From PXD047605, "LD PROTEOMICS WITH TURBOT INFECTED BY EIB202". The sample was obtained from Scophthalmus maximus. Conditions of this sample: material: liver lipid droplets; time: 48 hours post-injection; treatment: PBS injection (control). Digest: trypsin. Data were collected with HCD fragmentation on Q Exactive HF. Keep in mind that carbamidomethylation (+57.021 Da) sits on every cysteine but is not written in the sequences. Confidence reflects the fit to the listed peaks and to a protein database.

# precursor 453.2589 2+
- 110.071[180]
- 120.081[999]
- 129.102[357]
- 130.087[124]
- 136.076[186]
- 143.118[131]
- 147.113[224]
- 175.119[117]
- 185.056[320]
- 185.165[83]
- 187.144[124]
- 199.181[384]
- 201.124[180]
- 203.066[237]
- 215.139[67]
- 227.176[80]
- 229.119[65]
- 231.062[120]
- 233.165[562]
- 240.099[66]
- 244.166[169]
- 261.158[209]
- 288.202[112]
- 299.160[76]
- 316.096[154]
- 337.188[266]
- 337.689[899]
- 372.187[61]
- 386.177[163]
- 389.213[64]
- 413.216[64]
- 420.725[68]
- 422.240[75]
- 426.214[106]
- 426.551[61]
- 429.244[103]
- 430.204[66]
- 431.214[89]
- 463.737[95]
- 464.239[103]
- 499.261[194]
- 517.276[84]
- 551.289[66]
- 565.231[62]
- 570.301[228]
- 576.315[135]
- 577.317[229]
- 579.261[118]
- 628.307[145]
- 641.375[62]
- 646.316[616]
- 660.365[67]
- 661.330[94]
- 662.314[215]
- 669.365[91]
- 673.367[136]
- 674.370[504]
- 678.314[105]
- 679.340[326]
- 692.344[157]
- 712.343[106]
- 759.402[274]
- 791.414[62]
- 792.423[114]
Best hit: LIQEFQK
Probability: 50%
Could also be: ILQEFQK - 50%
Leucine and isoleucine cannot be told apart here.
Peak annotations (first sequence): 120.081 immonium F, 129.102 y1-H2O, 130.087 y1-NH3, 147.113 y1, 199.181 a2, 227.176 b2, 422.240 y3, 661.330 y5-H2O, 662.314 y5-NH3, 679.340 y5, 759.402 b6, 792.423 y6